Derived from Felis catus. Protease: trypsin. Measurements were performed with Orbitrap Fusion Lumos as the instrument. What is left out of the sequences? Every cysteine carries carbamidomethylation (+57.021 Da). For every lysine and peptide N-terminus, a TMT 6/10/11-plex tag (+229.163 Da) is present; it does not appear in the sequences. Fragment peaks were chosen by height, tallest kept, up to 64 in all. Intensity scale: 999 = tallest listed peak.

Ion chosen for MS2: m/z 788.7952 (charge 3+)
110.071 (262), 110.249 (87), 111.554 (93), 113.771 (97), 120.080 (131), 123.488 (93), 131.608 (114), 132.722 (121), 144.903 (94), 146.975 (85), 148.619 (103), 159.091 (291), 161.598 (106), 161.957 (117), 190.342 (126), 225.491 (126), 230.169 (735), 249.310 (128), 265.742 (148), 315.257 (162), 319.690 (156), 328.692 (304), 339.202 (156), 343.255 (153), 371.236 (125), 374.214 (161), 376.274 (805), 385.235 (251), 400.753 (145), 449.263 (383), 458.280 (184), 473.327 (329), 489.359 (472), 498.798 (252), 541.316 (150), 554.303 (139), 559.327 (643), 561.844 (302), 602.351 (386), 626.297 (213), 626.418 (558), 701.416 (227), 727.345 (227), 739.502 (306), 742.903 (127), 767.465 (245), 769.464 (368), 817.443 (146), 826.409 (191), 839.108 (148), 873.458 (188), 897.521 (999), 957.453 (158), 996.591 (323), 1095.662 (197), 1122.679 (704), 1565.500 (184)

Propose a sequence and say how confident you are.
DITPLQVVM(+15.99)PNTALHLK (prob. 98%)

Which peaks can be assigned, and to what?
110.071 Imm-H
230.169 intact tag
339.202 internal-PLQ
376.274 y1
458.280 b2
489.359 y2
541.316 b3-H2O
559.327 b3
561.844 y8 2+
626.418 y3
739.502 y4
767.465 precursor-CH4SO 3+
769.464 b5
897.521 b6
996.591 b7
1095.662 b8
1122.679 y8

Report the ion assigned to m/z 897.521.
What appears at m/z 897.521 is b6, namely the first 6 residues (DITPLQ), charge 1+.